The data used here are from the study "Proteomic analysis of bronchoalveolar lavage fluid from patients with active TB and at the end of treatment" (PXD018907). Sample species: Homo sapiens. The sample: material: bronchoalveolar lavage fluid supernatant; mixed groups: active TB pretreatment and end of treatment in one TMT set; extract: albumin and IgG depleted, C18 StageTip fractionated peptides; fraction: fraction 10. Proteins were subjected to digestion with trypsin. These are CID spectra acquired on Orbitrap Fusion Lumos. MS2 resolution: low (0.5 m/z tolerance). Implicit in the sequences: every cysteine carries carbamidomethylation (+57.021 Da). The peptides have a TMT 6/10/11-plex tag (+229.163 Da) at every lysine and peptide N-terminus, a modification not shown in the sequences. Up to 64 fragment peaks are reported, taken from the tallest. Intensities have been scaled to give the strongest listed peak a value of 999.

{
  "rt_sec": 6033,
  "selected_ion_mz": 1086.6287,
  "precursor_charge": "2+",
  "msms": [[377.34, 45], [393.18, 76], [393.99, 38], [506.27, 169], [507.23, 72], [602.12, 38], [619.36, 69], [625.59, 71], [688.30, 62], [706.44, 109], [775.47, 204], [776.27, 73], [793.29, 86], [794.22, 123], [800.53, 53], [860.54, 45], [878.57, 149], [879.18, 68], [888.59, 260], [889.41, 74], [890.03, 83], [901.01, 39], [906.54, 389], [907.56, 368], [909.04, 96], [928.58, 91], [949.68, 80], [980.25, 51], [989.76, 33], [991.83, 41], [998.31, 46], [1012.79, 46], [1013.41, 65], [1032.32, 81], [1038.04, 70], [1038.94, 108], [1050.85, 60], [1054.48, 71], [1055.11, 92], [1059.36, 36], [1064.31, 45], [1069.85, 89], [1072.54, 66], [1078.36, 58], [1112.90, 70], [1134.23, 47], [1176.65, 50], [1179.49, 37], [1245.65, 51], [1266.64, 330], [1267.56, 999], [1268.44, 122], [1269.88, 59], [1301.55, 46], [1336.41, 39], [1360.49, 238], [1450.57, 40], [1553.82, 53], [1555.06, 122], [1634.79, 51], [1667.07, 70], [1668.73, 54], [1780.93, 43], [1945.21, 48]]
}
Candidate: YLISSIPLQGAFNYK
How sure: 99%
Formula: C98[13C]8H164N20[15N]2O26
Calculated monoisotopic mass: 2171.2396 Da
Error: +1.5 ppm
Backbone bonds with an ion: 8 of 14
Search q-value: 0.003
Protein match: Prolactin-inducible protein (PIP, P12273)
Residues: 71-85
Residues the ladder does not order: P7-Q9, G10-A11, F12-K15
Annotation:
y4: 800.53
y6: 928.58
y9: 1266.64
y12: 1553.82
b1: 393.18
b2: 506.27
b3: 619.36
b4: 706.44
b5: 793.29
b6: 906.54
b4-H2O: 688.30
b5-H2O: 775.47
b6-H2O: 888.59
a6: 878.57
b2 M+1: 507.23
b5-H2O M+1: 776.27
b6-H2O M+1: 889.41